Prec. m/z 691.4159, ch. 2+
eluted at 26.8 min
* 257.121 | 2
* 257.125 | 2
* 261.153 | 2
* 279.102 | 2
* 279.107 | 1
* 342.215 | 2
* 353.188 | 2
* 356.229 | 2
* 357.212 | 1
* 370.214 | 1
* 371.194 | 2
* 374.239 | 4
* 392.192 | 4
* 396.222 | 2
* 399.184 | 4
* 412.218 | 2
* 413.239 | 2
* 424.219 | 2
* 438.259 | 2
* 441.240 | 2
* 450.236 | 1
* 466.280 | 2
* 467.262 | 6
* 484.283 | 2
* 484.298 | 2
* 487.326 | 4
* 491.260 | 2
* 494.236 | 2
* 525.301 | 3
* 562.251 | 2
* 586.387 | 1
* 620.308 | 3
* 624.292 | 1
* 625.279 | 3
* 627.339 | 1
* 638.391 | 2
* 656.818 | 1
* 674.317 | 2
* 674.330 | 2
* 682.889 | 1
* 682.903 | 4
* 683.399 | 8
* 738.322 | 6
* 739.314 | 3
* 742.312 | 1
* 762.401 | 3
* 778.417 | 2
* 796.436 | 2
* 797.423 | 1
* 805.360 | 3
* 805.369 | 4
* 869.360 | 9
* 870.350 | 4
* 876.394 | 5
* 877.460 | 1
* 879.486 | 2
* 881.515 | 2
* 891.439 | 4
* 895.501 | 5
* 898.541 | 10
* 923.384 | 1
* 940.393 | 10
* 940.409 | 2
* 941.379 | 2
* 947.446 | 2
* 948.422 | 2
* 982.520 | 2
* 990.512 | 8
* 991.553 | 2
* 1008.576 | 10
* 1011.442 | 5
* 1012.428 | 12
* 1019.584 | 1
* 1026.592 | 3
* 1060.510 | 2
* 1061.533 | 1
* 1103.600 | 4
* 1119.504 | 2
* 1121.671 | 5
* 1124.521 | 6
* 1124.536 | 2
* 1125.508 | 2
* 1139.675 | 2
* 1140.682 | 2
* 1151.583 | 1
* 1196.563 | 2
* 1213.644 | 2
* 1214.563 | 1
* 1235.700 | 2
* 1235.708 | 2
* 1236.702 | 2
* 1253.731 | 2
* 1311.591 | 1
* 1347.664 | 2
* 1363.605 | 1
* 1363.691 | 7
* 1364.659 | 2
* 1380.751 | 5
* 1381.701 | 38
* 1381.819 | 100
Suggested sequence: KNIQPNTVILNK, probability 0.99
Elemental formula: C61H108N18O18 | Calculated monoisotopic mass: 1380.8089 Da | Error: +6.0 ppm | Cleavages seen: 9 of 11 | Neutral mass: 1380.817 Da | Stretches of unproven order: P5-T7
Peaks accounted for: y2 +NK at 261.153; y3 +L at 374.239; y4 +I at 487.326; y5 +V at 586.387; y8 +PNT at 898.541; y9 +Q at 1026.592; y10 +I at 1139.675; y11 +N at 1253.731; b3 +KNI at 356.229; b4 +Q at 484.283; b7 +PNT at 796.436; b8 +V at 895.501; b9 +I at 1008.576; b10 +L at 1121.671; b11 +N at 1235.708; y3-NH3 at 357.212; y8-NH3 at 881.515; y11-NH3 at 1236.702; b4-H2O at 466.280; b4-NH3 at 467.262; b7-H2O at 778.417; b9-NH3 at 991.553; parent-NH3++ at 682.903; parent at 1381.819; y10 isotope at 1140.682
Further peaks fit a co-eluting peptide: ANALAAMNNSM[+15.9949]TR [z=2] - b3 at 257.125; y6 at 738.322; y7 at 869.360; y8 at 940.393; y10 at 1124.521

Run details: This sample is of Chryseobacterium nematophagum origin. Sample details: material: culture supernatant (secreted proteins); genotype: wild type; time: overnight culture; extract: TCA precipitation. enzyme=trypsin. The peptides were measured on timsTOF HT.